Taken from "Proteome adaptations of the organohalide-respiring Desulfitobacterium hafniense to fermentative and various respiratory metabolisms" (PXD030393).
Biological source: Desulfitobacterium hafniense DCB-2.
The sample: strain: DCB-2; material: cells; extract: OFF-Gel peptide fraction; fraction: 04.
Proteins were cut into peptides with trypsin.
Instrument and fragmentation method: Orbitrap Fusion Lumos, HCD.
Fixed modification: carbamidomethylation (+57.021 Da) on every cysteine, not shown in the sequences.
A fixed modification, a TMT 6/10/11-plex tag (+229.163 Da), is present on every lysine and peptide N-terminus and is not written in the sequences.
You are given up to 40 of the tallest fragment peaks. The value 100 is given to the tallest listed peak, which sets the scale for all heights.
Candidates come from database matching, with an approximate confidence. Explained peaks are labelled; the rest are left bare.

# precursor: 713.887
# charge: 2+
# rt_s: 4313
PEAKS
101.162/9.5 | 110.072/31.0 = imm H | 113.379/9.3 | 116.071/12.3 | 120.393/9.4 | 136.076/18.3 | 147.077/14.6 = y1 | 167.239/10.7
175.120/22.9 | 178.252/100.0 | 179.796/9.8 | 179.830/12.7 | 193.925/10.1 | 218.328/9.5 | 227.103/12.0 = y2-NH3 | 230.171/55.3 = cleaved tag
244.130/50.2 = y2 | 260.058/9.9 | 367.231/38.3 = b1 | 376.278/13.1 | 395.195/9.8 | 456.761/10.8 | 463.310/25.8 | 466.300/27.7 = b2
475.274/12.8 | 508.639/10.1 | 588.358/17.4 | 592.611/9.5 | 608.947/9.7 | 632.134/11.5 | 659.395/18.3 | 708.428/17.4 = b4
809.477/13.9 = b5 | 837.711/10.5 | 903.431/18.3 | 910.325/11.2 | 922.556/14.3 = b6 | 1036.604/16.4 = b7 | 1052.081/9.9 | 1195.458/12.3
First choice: HVLETLNM[Oxidation]PQ (99%)
Mods: oxidation on M8; Elemental formula: C59[13C]4H104N15[15N]O19S; Explained intensity: 39%; Bonds covered: 8 of 9; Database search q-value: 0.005; Protein match: Methyltransferase FkbM family (Dhaf_4179, B8FTU5); Protein's organism: Desulfitobacterium hafniense; Measured neutral mass: 1425.759 Da